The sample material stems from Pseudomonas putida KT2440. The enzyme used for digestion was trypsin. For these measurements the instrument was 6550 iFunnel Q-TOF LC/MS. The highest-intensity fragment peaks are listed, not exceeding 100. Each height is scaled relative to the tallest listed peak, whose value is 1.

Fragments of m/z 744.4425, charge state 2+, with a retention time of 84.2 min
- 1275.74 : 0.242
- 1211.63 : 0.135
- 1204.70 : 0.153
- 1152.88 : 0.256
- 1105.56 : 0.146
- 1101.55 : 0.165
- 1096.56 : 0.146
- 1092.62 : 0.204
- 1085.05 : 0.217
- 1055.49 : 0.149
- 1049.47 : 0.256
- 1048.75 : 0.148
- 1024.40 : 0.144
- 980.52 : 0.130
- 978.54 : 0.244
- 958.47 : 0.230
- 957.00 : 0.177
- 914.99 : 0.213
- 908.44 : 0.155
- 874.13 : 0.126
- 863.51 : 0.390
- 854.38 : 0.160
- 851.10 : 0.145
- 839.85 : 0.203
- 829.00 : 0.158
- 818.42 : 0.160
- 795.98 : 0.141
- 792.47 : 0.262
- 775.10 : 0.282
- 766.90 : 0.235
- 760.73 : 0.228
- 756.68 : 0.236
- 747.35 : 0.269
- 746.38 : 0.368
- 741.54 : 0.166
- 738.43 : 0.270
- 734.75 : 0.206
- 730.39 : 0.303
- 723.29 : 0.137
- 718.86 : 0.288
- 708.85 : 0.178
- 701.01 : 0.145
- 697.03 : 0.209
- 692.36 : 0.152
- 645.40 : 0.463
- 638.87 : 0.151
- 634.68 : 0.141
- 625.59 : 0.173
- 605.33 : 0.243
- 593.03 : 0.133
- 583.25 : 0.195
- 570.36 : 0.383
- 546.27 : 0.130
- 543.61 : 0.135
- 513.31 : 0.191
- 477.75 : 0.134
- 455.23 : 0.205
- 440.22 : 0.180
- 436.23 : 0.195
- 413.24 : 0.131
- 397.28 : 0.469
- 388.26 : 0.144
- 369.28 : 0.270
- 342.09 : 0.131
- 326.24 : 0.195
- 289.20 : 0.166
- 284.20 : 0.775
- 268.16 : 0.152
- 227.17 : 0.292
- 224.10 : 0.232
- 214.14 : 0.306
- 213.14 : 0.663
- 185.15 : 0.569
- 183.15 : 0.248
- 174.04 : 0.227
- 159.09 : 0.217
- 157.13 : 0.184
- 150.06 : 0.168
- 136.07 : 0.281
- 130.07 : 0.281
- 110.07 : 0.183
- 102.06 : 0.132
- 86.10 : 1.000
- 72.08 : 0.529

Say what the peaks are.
{"y5": 645.40, "y6 +F": 792.47, "y7 +A": 863.51, "y8 +D": 978.54, "y10 +IL": 1204.70, "y11 +A": 1275.74, "b3 +VLA": 284.20, "b4 +I": 397.28, "a4": 369.28, "int(AILD)": 413.24, "Imm-V": 72.08, "Imm-L/I": 86.10}

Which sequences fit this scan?
#1 VLAILDAFPLFLR (confident)